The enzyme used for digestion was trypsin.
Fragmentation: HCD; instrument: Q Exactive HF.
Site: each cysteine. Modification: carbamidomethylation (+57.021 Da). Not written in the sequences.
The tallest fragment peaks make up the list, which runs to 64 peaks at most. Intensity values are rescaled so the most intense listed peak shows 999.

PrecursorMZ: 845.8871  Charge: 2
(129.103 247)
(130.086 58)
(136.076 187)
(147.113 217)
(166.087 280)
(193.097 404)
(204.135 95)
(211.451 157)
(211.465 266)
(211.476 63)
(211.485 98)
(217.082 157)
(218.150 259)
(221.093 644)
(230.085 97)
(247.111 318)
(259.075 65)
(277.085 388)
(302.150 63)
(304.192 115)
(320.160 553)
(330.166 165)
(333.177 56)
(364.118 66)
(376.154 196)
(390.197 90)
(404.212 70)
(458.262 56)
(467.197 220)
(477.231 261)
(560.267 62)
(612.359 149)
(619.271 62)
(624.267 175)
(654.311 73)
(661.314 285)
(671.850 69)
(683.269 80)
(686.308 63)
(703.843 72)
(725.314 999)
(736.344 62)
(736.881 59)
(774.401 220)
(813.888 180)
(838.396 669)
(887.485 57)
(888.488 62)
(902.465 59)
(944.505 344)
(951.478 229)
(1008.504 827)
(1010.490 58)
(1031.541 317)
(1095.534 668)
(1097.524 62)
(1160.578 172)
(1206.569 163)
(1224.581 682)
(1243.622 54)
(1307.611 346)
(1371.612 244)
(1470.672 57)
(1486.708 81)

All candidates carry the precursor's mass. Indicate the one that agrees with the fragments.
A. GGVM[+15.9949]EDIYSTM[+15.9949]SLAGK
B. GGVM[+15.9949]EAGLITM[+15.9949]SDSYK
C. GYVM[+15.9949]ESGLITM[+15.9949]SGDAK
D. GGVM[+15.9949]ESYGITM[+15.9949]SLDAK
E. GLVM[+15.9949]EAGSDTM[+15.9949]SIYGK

C = GYVM[+15.9949]ESGLITM[+15.9949]SGDAK. In terms of matched b and y ions, the counts are 2 for A, 1 for B, 19 for C, 4 for D and 2 for E.

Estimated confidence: very high
Ion assignments: 129.10 = y1-H2O; 130.09 = y1-NH3; 136.08 = Y immonium; 147.11 = y1; 193.10 = a2; 217.08 = ES internal; 218.15 = y2; 221.09 = b2; 247.11 = VM[+15.9949] internal; 259.08 = M[+15.9949]E-H2O internal; 277.09 = M[+15.9949]E internal; 302.15 = b3-H2O; 320.16 = b3; 333.18 = y3; 364.12 = M[+15.9949]ES internal; 376.15 = VM[+15.9949]E internal; 390.20 = y4; 467.20 = b4; 477.23 = y5; 560.27 = y6-CH4SO; 619.27 = b6-CH4SO; 624.27 = y6; 654.31 = y13-CH4SO++; 661.31 = y7-CH4SO; 683.27 = b6; 686.31 = y13++; 725.31 = y7; 774.40 = y8-CH4SO; 813.89 = precursor-CH4SO++; 838.40 = y8; 887.49 = y9-CH4SO; 888.49 = y9-CH4SO isotope; 902.47 = b9-CH4SO; 944.51 = y10-CH4SO; 951.48 = y9; 1008.50 = y10; 1031.54 = y11-CH4SO; 1095.53 = y11; 1160.58 = y12-CH4SO; 1206.57 = y12-H2O; 1224.58 = y12; 1307.61 = y13-CH4SO; 1371.61 = y13; 1470.67 = y14